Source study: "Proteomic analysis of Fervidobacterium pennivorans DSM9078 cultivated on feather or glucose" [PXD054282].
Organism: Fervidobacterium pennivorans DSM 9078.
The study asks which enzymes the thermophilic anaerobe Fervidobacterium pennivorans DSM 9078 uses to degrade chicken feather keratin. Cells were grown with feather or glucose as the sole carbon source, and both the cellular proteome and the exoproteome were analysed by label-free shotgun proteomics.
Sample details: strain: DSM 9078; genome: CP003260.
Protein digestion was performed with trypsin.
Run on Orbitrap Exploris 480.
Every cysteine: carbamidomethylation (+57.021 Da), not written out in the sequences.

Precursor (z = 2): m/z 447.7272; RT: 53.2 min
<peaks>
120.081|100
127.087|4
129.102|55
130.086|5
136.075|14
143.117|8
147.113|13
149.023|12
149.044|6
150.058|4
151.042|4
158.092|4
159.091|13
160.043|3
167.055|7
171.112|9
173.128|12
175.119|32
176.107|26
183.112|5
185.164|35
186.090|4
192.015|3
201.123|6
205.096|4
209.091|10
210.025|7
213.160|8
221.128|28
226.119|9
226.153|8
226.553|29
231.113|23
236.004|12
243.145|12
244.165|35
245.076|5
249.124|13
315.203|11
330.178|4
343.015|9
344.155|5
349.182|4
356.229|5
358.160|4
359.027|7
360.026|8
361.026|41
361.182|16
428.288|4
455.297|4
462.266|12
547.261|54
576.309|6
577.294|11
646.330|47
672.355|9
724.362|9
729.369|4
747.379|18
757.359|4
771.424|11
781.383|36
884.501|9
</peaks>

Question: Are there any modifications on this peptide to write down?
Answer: Negative.

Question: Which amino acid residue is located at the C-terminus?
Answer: That is arginine (R).

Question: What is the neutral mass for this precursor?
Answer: Computed: 893.440 Da. Method: (m/z − 1.00728) × 2.

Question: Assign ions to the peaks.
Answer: 175.12: y1; 361.18: y3; 547.26: y4; 646.33: y5; 747.38: y6; 249.12: b2; 158.09: y1-NH3; 344.16: y3-NH3; 729.37: y6-H2O; 231.11: b2-H2O; 330.18: b3-H2O; 221.13: a2; 120.08: Imm-F; 159.09: Imm-W

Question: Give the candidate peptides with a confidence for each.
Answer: FTVWADR
Chance of being right: 0.99

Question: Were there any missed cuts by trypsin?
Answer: The peptide contains none.

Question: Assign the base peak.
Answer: m/z 120.081 = Imm-F; the immonium ion of phenylalanine.

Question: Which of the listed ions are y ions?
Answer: y1, y3, y4, y5 and y6.

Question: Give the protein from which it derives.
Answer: ABC-type dipeptide transport system, periplasmic component (Ferpe_0409, H9UAK6), residues 429 to 435.